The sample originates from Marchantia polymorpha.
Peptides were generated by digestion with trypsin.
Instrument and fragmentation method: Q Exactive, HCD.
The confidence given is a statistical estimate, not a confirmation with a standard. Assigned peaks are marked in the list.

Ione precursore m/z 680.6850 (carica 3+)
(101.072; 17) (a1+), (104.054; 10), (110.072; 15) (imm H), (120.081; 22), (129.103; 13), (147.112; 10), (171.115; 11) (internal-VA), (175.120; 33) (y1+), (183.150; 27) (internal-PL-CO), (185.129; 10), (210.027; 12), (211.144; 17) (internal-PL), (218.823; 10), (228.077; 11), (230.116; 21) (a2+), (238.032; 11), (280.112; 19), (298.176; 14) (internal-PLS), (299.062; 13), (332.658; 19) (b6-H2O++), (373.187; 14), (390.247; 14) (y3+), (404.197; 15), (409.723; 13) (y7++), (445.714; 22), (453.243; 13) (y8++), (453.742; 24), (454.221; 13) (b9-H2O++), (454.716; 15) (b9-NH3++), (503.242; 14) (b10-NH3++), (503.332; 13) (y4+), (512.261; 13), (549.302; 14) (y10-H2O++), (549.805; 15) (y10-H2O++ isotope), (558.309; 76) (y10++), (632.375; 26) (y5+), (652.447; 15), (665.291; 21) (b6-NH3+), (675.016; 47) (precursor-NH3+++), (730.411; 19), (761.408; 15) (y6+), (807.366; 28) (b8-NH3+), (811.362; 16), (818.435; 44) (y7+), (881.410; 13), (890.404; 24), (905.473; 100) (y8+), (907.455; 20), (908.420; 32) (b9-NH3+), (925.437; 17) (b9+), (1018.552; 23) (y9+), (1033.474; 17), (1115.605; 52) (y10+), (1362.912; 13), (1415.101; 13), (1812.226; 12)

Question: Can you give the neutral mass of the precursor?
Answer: The value is 2039.033 Da, the product of (m/z − 1.00728) and 3.

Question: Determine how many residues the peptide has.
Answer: Residue count: 19.

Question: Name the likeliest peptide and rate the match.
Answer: QETSHVAATPLSGEEISKR
How sure: secure, 99%
Also possible: none in contention